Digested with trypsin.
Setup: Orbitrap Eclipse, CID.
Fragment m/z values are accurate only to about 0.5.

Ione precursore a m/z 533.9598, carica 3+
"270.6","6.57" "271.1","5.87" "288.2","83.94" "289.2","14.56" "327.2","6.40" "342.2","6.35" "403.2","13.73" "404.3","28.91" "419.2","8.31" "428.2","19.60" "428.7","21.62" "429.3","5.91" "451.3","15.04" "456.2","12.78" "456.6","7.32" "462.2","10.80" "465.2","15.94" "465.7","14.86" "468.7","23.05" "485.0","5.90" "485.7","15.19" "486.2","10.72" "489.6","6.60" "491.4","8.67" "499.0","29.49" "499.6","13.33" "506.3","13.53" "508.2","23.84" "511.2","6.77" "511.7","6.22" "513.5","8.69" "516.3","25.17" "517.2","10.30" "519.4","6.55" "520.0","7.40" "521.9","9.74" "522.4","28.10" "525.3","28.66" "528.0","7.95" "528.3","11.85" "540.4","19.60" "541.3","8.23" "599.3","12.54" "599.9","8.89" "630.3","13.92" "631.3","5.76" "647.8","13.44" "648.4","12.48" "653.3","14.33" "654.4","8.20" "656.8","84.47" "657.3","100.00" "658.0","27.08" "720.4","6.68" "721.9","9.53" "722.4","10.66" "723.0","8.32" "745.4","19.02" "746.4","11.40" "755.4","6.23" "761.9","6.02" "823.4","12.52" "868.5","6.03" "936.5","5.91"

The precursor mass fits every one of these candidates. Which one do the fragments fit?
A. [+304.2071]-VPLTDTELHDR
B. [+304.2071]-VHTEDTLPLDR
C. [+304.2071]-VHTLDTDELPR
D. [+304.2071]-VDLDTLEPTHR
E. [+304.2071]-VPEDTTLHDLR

The answer is [+304.2071]-VPEDTTLHDLR, option E. b and y ions that find a matching peak: 3 for A, 5 for B, 5 for C, 4 for D and 13 for E.

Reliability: 0.99
Fragment annotation: 656.8 is b9 2+ | 288.2 is y2 | 404.3 is b1 | 428.7 is y7 2+ | 540.4 is y4 | 745.4 is b4 | 485.7 is y8 2+ | 653.3 is y5 | 630.3 is b3 | 403.2 is y3 | 647.8 is b9-H2O 2+ | 528.3 is p-H2O 3+ | 746.4 is b4 isotope | 521.9 is b7-H2O 2+ | 541.3 is y4 isotope | 270.6 is y4 2+ | 327.2 is y5 2+ | 631.3 is b3 isotope